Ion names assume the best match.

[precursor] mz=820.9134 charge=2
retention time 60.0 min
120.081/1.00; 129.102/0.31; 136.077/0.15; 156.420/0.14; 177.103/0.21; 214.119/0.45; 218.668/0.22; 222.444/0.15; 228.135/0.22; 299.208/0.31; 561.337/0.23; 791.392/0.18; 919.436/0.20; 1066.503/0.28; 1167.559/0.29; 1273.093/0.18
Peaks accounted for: 561.34 [y5], 791.39 [y7 +DD], 919.44 [y8 +Q], 1066.50 [y9 +F], 1167.56 [y10 +T], 214.12 [b3 +VGG], 129.10 [a2], 228.14 [internal GGL], 120.08 [imm(F)]
First choice: VGGLFTFQDDVVTSR
Confidence: 90%
Modifications: none | Elemental formula: C73H113N19O24 | Monoisotopic mass: 1639.8206 Da | Error: -5.1 ppm | Explained intensity: 70% | Backbone bonds with an ion: 6 of 14 | Order taken from the database: V1-G3, L4-F5, V11-R15

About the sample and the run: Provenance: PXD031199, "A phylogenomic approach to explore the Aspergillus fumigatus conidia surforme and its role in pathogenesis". Experimental condition: material: conidial surface peptides (trypsin shaving); medium: potato dextrose agar. The peptides come from proteins digested with trypsin. Recorded on Q Exactive HF.